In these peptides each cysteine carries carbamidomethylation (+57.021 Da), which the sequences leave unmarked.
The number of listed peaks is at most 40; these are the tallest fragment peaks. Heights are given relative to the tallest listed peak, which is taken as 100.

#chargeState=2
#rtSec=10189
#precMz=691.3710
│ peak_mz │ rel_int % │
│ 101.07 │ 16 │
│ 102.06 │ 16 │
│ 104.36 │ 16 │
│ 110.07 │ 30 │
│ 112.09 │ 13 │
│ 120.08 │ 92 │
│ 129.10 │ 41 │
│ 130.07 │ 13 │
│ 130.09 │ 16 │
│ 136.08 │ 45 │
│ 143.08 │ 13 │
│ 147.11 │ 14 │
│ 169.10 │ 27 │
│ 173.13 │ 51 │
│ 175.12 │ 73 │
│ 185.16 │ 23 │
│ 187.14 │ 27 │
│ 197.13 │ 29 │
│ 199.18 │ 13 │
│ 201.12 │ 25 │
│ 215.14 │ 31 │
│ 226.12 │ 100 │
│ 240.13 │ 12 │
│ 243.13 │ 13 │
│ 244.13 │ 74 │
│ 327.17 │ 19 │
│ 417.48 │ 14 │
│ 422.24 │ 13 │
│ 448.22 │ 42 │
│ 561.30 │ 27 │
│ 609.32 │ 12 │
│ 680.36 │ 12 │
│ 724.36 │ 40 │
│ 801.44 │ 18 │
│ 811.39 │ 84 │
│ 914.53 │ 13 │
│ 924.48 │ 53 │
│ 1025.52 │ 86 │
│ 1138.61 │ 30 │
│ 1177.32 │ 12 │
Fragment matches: {"226.12": "b3-H2O", "1025.52": "y9", "811.39": "y7", "244.13": "b3", "175.12": "y1", "924.48": "y8", "173.13": "int. LS-CO", "136.08": "imm. Y", "448.22": "y4", "724.36": "y6", "215.14": "int. LT", "1138.61": "y10", "197.13": "int. LT-H2O", "187.14": "int. LT-CO", "561.30": "y5", "201.12": "int. LS", "102.06": "imm. E", "112.09": "imm. R-NH3"}
Putative IDs:
- GSVLTLSYLGSER (99%)
Mods: none | Calculated mass: 1380.7249 Da | Matched intensity: 65% | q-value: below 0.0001 | Source protein: Enoyl-[acyl-carrier-protein] reductase [NADH] (fabI, A0ABR4RI26) | Position in protein: 140-152 | Species: Bordetella bronchiseptica | Neutral mass: 1380.727 Da | Order not fixed by the main ion series: G1-V3, G10-E12

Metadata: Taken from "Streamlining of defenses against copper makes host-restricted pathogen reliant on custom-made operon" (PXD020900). Source organism: Bordetella bronchiseptica. The study examines how Bordetella species cope with copper excess. Bacteria grown in Stainer-Scholte medium with or without 2 mM CuSO4 were analysed by shotgun proteomics of soluble and insoluble fractions to find copper-induced proteins. Digestion protease: trypsin. Analysis was carried out on Q Exactive.